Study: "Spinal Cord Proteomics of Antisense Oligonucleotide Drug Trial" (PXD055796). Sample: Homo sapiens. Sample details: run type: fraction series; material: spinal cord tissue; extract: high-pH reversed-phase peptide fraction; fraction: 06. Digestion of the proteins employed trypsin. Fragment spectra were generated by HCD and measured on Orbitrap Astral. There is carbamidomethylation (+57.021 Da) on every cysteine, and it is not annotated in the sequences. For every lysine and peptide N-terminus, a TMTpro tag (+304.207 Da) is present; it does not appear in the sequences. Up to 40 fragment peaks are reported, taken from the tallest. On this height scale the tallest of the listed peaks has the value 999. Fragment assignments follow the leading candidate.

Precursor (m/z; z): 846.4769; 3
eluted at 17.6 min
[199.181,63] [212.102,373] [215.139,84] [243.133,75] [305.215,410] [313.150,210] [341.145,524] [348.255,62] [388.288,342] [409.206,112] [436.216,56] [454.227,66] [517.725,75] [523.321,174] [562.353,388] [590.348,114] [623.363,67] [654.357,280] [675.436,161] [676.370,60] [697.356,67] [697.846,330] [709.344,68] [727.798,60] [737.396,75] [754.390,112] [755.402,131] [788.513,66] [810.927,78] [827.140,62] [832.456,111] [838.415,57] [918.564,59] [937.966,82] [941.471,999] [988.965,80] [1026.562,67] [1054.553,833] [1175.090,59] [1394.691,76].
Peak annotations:
y2 +E[Dehydrated]K 562.353
y3 +L 675.436
y4 +L 788.513
b2 +AF 523.321
b3 +M 654.357
b4 +T 755.402
b6 +AD 941.471
b7 +L 1054.553
b10 +PNE 1394.691
b4-H2O 737.396
a1 348.255
a7 1026.562
int PN 212.102
int EL-CO 215.139
int EL 243.133
int PNE 341.145
int LPNE 454.227
intact tag 305.215
Peptide: AFMTADLPNELIELLE[Dehydrated]K (highly likely)
Mods: dehydration on E16
Chemical formula: C104[13C]14H191N21[15N]4O33S
Calculated monoisotopic mass: 2536.4108 Da
Share of listed intensity explained: 68%
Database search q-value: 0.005
Observed mass: 2536.409 Da
Order taken from the database: A1-F2, A5-D6, P8-E10, L11-E13, E16-K17